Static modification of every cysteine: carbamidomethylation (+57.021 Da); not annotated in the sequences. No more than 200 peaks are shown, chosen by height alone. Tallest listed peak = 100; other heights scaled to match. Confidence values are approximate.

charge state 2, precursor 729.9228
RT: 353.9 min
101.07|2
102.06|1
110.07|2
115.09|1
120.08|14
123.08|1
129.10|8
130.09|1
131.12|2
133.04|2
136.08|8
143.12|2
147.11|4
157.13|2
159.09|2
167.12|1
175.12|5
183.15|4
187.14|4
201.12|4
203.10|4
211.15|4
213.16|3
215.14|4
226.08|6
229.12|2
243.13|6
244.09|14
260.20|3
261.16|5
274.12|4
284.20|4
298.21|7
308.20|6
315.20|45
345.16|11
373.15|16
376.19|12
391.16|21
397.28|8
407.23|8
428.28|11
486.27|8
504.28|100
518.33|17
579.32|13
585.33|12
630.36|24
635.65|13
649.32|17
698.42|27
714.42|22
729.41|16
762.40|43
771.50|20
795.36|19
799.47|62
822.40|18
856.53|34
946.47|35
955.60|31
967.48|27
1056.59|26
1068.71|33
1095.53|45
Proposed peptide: ENFLVLLAMLPAK (0.99)
Error: -0.4 ppm; Share of listed intensity explained: 26%; Cleavages seen: 8 of 12; From protein: Actin depolymerizing protein (Twinfilin) (BN1205_088970, V4ZG31); Position in protein: 455-467; Species: Toxoplasma gondii
Annotation: a1 (102.06), immonium F (120.08), y1-18 (129.10), y1-17 (130.09), y1 (147.11), y2-17 (201.12), b2-18 (226.08), b2 (244.09), LLA internal (298.21), y3 (315.20), b3-18 (373.15), b3 (391.16), VLLA internal (397.28), y4 (428.28), y6 (630.36), y8 (856.53), y9 (955.60)

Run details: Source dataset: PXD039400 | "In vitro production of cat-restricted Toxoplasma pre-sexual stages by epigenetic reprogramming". Species listed for the study: Homo sapiens and Toxoplasma gondii RH. Recorded for this sample: strain: RH AP2XII-1 mAID / AP2XI-2 mAID; material: infected human foreskin fibroblast cells; genotype: AP2XII-1 and AP2XI-2 conditional double knockdown (auxin-inducible degron); treatment: indole-3-acetic acid (AP2 depletion); time: 48 h; medium: DMEM with 10% fetal bovine serum. Proteolysis: trypsin. Instrument | Q Exactive HF.